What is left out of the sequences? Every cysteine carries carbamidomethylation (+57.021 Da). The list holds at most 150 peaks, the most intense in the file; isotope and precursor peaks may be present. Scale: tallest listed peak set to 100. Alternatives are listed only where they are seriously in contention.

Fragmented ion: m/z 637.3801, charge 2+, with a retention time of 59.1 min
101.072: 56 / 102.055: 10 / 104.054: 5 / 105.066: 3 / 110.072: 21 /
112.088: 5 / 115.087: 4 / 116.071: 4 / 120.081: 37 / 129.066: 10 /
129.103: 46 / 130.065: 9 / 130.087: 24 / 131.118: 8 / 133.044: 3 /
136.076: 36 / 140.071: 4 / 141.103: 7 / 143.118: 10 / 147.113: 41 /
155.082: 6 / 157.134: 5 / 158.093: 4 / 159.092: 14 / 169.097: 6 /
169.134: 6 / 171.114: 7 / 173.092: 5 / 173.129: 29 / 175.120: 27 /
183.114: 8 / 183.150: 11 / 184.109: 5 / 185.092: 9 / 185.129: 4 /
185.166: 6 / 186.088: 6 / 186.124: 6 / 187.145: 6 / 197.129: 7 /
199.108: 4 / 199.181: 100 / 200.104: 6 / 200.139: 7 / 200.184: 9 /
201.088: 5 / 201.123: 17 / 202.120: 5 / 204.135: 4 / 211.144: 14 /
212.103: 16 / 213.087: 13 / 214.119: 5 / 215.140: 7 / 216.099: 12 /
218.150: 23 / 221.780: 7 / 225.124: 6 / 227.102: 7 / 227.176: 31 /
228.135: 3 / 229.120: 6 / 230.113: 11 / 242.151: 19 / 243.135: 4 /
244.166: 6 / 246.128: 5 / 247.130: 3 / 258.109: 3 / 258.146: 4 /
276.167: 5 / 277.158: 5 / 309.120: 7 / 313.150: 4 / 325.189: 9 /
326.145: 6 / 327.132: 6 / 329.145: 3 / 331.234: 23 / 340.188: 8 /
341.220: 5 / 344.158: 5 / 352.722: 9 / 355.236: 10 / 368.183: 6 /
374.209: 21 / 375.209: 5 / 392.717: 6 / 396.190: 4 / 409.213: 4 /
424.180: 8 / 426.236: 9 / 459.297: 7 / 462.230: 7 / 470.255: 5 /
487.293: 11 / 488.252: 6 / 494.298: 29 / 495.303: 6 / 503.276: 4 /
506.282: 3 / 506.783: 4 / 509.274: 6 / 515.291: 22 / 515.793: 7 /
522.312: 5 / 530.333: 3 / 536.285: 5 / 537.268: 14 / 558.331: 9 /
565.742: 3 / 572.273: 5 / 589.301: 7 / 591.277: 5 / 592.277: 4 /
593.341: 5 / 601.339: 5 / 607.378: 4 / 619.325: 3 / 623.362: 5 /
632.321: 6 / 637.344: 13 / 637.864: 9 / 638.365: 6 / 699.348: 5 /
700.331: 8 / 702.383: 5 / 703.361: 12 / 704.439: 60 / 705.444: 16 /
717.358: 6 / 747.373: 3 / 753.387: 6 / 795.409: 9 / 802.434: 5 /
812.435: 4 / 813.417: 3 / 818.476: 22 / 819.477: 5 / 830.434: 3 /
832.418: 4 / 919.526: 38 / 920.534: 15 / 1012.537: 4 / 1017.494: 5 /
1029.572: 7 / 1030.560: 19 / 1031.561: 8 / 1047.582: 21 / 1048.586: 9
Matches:
* LLQTNPLYLAK - 99%
Calculated mass: 1272.7442 Da | Precursor error: +1.2 ppm | Protein match: Ras GTPase-activating-like protein IQGAP2 (IQGAP2, Q13576) | Protein positions: 891-901 | Protein's organism: Homo sapiens | Measured neutral mass: 1272.746 Da | Residues whose order the peaks leave open: none
Marked peaks: immonium Q 101.072; y1-H2O 129.103; y1-NH3 130.087; immonium Y 136.076; y1 147.113; a2 199.181; y2-H2O 200.139; a2 M+1 200.184; y2-NH3 201.123; y2 218.150; b2 227.176; int(TNP) 313.150; int(NPL) 325.189; int(QTN-H2O) 326.145; y3 331.234; int(QTN) 344.158; y6²⁺ 352.722; b3 355.236; int(PLY) 374.209; int(PLY) M+1 375.209; int(TNPL) 426.236; int(PLYL) 487.293; int(NPLY) 488.252; y4 494.298; y4 M+1 495.303; y9-H2O²⁺ 515.291; y9-H2O²⁺ M+1 515.793; int(PLYLA) 558.331; y5 607.378; y6 704.439; y6 M+1 705.444; y7 818.476; y7 M+1 819.477; y8 919.526; y8 M+1 920.534; y9-H2O 1029.572; y9-NH3 1030.560; y9-NH3 M+1 1031.561; y9 1047.582; y9 M+1 1048.586

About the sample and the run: Organism: Homo sapiens. Acquired with HCD fragmentation.